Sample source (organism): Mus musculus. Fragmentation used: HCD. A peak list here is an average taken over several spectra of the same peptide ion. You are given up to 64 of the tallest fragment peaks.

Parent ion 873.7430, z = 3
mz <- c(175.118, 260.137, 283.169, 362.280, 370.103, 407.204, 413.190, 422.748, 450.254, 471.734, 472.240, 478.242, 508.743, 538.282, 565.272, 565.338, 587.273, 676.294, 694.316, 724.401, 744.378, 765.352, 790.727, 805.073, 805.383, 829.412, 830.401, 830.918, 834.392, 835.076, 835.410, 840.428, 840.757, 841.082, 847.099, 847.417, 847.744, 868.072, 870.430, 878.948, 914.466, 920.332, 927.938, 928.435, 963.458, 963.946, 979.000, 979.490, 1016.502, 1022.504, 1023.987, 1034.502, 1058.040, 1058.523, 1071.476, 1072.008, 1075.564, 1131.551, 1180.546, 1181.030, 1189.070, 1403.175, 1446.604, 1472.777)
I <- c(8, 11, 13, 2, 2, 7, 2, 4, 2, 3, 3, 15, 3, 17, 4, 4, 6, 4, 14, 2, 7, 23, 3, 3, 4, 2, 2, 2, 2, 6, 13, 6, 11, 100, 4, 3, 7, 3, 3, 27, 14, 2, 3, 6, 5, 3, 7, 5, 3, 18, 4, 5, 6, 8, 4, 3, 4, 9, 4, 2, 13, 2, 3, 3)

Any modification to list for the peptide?
Yes, modified as follows: an iTRAQ 4-plex tag on the N-terminus, carbamidomethylation on C15 and phosphorylation on S18.

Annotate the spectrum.
| m/z | ion |
|---|---|
| 175.118 | y1 |
| 260.137 | b1 |
| 283.169 | y4^2 |
| 407.204 | b2 |
| 422.748 | y7-H3PO4^2 |
| 450.254 | a3 |
| 471.734 | y7^2 |
| 472.240 | y7^2+i |
| 478.242 | b3 |
| 538.282 | y9-H3PO4^2 |
| 565.272 | b4 |
| 565.338 | y4 |
| 587.273 | y9^2 |
| 694.316 | b5 |
| 744.378 | y13-H3PO4^2 |
| 765.352 | b6 |
| 841.082 | precursor-H3PO4^3 |
| 868.072 | precursor-NH3^3 |
| 878.948 | y16-H3PO4^2 |
| 914.466 | y17-H3PO4^2 |
| 927.938 | y16^2 |
| 928.435 | y16^2+i |
| 963.458 | b8 |
| 979.000 | y18-H3PO4^2 |
| 979.490 | y18-H3PO4^2+i |
| 1022.504 | y19-H3PO4^2 |
| 1034.502 | b9 |
| 1075.564 | y9-H3PO4 |
| 1131.551 | b10 |
| 1180.546 | y21^2 |
| 1181.030 | y21^2+i |

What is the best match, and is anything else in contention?
(itraq4)-DFASEAPTAPLSDAC(cam)PLS(ph)PHRR
Probability correct: 99%
Next best: none found

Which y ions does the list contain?
y1, y4, y7, y9, y16 and y21.

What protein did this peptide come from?
Myosin phosphatase Rho-interacting protein (Mprip, P97434), residues 347 to 368.

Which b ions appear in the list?
b1, b2, b3, b4, b5, b6, b8, b9 and b10.

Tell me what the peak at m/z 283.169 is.
m/z 283.169 is labelled y4^2, which refers to the last 4 residues (PHRR), charge 2+.